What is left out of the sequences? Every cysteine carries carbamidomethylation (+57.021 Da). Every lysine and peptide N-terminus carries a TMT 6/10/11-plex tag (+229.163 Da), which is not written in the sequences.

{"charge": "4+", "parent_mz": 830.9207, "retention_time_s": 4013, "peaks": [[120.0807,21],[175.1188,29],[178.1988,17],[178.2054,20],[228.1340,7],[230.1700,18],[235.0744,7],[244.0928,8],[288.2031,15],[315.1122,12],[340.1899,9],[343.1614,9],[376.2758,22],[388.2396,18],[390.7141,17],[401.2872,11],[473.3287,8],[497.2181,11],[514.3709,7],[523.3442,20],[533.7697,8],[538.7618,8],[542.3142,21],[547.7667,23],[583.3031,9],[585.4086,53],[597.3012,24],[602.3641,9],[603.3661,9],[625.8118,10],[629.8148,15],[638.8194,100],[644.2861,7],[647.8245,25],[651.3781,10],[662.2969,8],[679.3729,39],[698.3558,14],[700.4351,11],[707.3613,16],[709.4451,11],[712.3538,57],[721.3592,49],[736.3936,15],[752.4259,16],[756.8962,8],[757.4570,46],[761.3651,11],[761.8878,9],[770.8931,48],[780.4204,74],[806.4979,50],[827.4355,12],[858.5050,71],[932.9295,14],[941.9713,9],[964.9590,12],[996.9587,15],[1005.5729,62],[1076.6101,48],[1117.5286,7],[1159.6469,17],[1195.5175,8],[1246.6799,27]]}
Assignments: b11-H2O++ at 638.8194, b6 at 780.4204, y8 at 858.5050, y9 at 1005.5729, b12-H2O++ at 712.3538, y5 at 585.4086, b12++ at 721.3592, b13++ at 770.8931, y10 at 1076.6101, y7 at 757.4570, b5 at 679.3729, y1 at 175.1188, y12-CH4SO at 1246.6799, b11++ at 647.8245, b10++ at 597.3012, b9++ at 547.7667, immonium F at 120.0807, b4 at 542.3142, tag ion at 230.1700, b2 at 388.2396, b6++ at 390.7141, y11-CH4SO at 1159.6469, a6 at 752.4259, y2 at 288.2031, internal PGC at 315.1122, b14++ at 827.4355, y6 at 700.4351, y3 at 401.2872, a5 at 651.3781, b13-H2O++ at 761.8878, b16++ at 941.9713, internal LND at 343.1614, b5++ at 340.1899, internal PGCVTF at 662.2969, internal DQ at 244.0928, b9-H2O++ at 538.7618, internal LN at 228.1340, y4 at 514.3709, internal SM[Oxidation] at 235.0744
Best hit: ASPGHTPGCVTFVLNDQSM[Oxidation]AFTGDALLIR
Reliability: 99%
Close rivals: none found
Mods: oxidation on M19; Elemental formula: C142[13C]4H231N38[15N]O45S2; Calculated mass: 3319.6532 Da; Error: +0.1 ppm; Explained intensity: 75%; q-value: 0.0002; Order not fixed by the main ion series: A1-S2, P3-G4, P7-C9, N15-D16, Q17-M19

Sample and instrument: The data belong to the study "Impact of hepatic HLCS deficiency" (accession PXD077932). The sample was obtained from Mus musculus. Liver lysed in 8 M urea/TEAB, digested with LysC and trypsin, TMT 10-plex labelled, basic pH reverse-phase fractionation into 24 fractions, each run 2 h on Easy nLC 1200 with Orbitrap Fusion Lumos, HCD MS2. Conditions of this sample: run type: fraction series; material: liver; genotype: Hlcs floxed; time: 24 h fasted; tmt mix: eGFP-injected control and iCre-injected Hlcs liver knockout; fraction: 5. Digestion: trypsin. Spectra from Orbitrap Fusion Lumos, fragmentation method HCD.